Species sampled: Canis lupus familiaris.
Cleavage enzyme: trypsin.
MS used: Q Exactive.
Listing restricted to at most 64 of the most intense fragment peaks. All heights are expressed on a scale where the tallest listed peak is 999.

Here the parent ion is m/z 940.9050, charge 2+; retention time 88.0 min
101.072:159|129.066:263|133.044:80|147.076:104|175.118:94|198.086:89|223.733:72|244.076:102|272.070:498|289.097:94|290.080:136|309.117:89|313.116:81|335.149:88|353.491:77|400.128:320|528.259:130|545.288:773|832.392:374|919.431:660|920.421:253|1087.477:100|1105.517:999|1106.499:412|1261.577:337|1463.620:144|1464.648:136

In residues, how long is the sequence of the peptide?
Residue count: 16.

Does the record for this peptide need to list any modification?
Yes, it carries carbamidomethylation on C2 and carbamidomethylation on C15.

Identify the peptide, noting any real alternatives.
EC(+57.02)QSDGVWSGTEPIC(+57.02)R
Estimated confidence: 99%

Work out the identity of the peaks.
y1 = 175.12, y2 = 335.15, y4 = 545.29, y7 = 832.39, y8 = 919.43, y9 = 1105.52, y11 = 1261.58, b2 = 290.08, y4-NH3 = 528.26, b2-H2O = 272.07, b3-H2O = 400.13, int. C(+57.02)Q = 289.10, Imm-Q = 101.07, Imm-C(cam) = 133.04

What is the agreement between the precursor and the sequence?
The calculated value is m/z 940.8987, and the resulting error is +6.7 ppm.

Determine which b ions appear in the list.
b2.

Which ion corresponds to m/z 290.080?
Peak m/z 290.080 -> b2: the first 2 residues (EC), charge 1+.